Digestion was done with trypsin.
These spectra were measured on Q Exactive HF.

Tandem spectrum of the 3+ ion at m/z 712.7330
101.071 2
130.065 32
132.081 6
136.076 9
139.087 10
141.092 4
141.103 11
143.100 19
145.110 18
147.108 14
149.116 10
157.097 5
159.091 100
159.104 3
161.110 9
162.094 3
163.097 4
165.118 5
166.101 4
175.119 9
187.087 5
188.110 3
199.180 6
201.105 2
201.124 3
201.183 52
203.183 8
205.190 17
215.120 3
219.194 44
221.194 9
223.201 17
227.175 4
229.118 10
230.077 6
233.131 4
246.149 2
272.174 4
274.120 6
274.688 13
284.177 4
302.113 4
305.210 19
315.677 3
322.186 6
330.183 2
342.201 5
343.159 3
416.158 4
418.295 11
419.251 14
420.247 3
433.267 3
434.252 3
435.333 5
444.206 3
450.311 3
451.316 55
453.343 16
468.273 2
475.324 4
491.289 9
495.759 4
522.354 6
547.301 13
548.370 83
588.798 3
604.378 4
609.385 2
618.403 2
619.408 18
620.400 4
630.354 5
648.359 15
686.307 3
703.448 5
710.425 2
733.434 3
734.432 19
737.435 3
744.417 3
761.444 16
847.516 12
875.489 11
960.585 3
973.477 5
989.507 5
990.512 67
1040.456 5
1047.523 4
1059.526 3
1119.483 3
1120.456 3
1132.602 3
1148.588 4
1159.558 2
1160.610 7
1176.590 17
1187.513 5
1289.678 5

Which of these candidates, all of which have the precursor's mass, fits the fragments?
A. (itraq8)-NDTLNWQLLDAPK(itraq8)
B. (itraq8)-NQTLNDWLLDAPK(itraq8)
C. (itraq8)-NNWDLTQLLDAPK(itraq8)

Option B, (itraq8)-NQTLNDWLLDAPK(itraq8). The number of matched b and y ions is 10 for A, 13 for B and 10 for C.

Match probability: 0.99
Fragment ions:
- immonium Q, 101.071
- immonium W, 159.091
- LL-CO internal, 199.180
- LD-CO internal, 201.124
- LL internal, 227.175
- LD internal, 229.118
- ND internal, 230.077
- DW-CO internal, 274.120
- y_2++, 274.688
- DW internal, 302.113
- intact tag, 305.210
- LLD internal, 342.201
- LND internal, 343.159
- NDW internal, 416.158
- b_1, 419.251
- TLND internal, 444.206
- y_1, 451.316
- y_2, 548.370
- y_3, 619.408
- b_3-H2O, 630.354
- b_3, 648.359
- y_4, 734.432
- b_4-NH3, 744.417
- b_4, 761.444
- y_5, 847.516
- b_5, 875.489
- b_6-NH3, 973.477
- b_6, 990.512
- b_7-NH3, 1159.558
- b_7, 1176.590
- b_8, 1289.678